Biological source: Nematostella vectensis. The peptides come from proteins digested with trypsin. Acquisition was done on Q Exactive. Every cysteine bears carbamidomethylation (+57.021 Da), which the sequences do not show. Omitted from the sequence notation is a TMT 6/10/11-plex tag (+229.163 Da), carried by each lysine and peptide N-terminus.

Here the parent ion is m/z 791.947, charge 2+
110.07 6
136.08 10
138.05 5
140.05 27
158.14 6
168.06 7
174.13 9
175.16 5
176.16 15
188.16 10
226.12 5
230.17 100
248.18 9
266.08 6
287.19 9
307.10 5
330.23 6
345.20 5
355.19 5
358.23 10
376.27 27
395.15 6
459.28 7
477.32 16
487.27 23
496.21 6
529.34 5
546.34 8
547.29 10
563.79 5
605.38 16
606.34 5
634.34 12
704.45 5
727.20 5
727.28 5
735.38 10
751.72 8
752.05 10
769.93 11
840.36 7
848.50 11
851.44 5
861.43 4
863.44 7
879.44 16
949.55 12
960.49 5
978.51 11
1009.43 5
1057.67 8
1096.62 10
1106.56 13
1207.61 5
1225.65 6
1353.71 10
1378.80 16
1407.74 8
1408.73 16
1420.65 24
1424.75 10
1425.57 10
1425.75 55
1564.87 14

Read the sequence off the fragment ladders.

For the precursor at m/z 791.947 in charge state 2+, the neutral mass is 1581.879 Da.

y series from the C-terminal end, starting value H2O + H+ (19.018):
y1 376.27: +357.25 = K(+229.16)
y2 477.32: +101.05 = T
y3 605.38: +128.06 = Q
y4 704.45: +99.07 = V
y6 848.50: +144.05 = a gap consistent with G + S
y7 949.55: +101.05 = T
y8 1096.62: +147.07 = F
y9 1225.65: +129.03 = E
MH+ minus the last y ion: 357.24 = a gap consistent with Q, or A + G, after taking off the terminal +229.16

b ladder as read from the N-terminus, with a proton (1.007) as the base:
b1 287.19: +286.18 = G with the terminal +229.16
b2 358.23: +71.04 = A
b3 487.27: +129.04 = E
b4 634.34: +147.07 = F
b5 735.38: +101.04 = T
b7 879.44: +144.06 = a gap consistent with G + S
b8 978.51: +99.07 = V
b9 1106.56: +128.05 = Q
b10 1207.61: +101.05 = T
Remainder from the last b ion to MH+ minus water: 357.27 = K(+229.16)

Sequence with mass gaps: GAEFT(144.06 Da)VQTK.

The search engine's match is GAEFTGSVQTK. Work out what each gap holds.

- GS: calculated 144.053, observed 144.06
Whole peptide: calculated 1581.877 Da, measured 1581.879.

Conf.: 0.99
Peak assignments:
whole tag: 230.17
b1: 287.19
a2: 330.23
b2: 358.23
y1: 376.27
a3: 459.28
y2: 477.32
b3: 487.27
y3: 605.38
a4: 606.34
b4: 634.34
y4: 704.45
b5: 735.38
y6: 848.50
a7: 851.44
b7-H2O: 861.43
b7: 879.44
y7: 949.55
b8-H2O: 960.49
b8: 978.51
y8: 1096.62
b9: 1106.56
b10: 1207.61
y9: 1225.65